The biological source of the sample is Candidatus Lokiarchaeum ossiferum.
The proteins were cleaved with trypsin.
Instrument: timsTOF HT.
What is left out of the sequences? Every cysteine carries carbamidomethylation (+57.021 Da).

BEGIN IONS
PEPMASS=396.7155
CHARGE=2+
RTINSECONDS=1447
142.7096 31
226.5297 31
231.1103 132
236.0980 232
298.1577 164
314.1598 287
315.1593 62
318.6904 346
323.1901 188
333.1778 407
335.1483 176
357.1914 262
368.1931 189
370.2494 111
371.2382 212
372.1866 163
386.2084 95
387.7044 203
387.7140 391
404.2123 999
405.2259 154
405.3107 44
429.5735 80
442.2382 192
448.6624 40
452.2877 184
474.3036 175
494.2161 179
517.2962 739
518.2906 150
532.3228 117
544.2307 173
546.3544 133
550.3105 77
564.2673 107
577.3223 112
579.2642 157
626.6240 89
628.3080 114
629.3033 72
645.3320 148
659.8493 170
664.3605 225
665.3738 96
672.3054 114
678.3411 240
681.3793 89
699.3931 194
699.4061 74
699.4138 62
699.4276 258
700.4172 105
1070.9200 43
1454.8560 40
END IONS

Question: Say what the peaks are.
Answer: {"333.1778": "y3 +EGK", "404.2123": "y4 +A", "517.2962": "y5 +L", "664.3605": "y6 +F", "386.2084": "y4-H2O", "372.1866": "b3-NH3", "442.2382": "b4-H2O", "628.3080": "b6-H2O", "629.3033": "b6-NH3", "387.7140": "precursor-H2O(2+)"}

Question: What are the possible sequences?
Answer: {"QFLAEGK": "95%"}